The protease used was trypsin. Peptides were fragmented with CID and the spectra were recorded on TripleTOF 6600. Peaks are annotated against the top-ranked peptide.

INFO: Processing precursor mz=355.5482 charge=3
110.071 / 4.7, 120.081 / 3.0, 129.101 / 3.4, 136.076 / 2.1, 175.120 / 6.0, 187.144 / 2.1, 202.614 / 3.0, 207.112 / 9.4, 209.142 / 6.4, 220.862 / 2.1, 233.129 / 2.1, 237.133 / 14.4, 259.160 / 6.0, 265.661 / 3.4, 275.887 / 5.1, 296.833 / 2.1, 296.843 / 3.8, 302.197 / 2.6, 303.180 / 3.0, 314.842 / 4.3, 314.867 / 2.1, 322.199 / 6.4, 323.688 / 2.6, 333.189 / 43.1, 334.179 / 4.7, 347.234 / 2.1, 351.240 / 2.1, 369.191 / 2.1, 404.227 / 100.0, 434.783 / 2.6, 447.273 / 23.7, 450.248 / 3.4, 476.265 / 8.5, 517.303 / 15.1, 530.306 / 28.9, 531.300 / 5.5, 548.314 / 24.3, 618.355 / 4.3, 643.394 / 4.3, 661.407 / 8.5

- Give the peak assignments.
  110.071 -> imm H, 175.120 -> y1, 202.614 -> y4++, 209.142 -> a2, 237.133 -> b2, 259.160 -> y5++, 265.661 -> b5-H2O++, 322.199 -> b6-H2O++, 333.189 -> y3, 404.227 -> y4, 447.273 -> b4, 517.303 -> y5, 530.306 -> b5-H2O, 548.314 -> b5, 618.355 -> y6, 643.394 -> b6-H2O, 661.407 -> b6

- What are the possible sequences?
  HVPITIAGTR, confident, 99%

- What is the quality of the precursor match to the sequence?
  The calculated m/z comes out at 355.5452, for an error of +8.4 ppm.

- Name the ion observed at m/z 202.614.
  The signal at m/z 202.614 corresponds to y4++, namely the last 4 residues (AGTR), charge 2+.

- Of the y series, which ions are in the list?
  y1, y3, y4, y5 and y6.